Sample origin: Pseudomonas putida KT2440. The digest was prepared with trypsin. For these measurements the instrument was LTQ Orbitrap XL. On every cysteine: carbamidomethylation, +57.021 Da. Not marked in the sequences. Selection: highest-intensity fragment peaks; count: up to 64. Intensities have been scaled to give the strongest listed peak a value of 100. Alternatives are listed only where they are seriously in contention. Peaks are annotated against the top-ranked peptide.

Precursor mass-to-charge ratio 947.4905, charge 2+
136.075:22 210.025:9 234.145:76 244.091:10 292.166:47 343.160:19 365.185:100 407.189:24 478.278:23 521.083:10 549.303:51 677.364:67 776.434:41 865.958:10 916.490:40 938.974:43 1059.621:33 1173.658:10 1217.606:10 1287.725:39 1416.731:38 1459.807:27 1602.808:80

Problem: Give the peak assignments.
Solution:
234.145  y2
365.185  y3
478.278  y4
549.303  y5
677.364  y6
776.434  y7
1059.621  y10
1173.658  y11
1287.725  y12
1602.808  y15
865.958  y16++
292.166  b2
407.189  b3
1217.606  b11
1416.731  b13
938.974  prec-NH3++
244.091  int. EN
136.075  immonium Y

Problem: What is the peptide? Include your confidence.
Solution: YKDAENNLGLVQALMSK (99%)

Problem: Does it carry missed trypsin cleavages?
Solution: 1, after K2.